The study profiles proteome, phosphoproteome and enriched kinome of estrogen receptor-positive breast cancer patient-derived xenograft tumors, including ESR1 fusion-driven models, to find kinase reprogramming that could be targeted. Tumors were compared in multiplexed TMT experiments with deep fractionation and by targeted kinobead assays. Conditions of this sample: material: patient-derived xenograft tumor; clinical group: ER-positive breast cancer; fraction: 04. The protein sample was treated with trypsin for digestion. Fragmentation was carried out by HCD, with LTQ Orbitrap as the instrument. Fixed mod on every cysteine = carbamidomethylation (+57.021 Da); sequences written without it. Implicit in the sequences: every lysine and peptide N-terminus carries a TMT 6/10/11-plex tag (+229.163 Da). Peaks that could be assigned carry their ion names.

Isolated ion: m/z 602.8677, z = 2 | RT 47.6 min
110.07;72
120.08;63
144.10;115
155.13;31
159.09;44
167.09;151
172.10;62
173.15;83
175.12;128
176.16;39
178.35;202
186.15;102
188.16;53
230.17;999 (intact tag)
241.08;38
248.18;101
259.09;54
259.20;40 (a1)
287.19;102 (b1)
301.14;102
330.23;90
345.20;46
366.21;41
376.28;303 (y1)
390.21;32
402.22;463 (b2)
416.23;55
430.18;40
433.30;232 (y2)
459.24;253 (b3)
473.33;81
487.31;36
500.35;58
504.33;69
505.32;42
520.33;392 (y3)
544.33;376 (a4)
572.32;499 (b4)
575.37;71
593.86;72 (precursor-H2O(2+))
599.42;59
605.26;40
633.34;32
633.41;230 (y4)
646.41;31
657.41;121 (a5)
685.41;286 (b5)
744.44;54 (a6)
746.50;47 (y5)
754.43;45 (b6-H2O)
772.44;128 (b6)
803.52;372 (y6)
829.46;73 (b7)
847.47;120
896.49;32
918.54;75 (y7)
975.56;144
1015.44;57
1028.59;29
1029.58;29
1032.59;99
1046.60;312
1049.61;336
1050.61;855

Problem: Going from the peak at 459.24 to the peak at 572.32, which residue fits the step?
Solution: That is a gap of 113.08, so it matches leucine or isoleucine (L/I) (residue mass 113.08).

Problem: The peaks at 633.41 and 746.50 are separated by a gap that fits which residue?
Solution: Peak-to-peak difference 113.09; matches leucine or isoleucine (L/I), residue mass 113.08.

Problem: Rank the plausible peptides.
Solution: GDGLLSGK, probability 99%

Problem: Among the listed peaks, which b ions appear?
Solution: b1, b2, b3, b4, b5, b6 and b7.

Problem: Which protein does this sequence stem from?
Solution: RNA-binding protein PNO1 (PNO1, Q9NRX1, Homo sapiens), residues 65 to 72.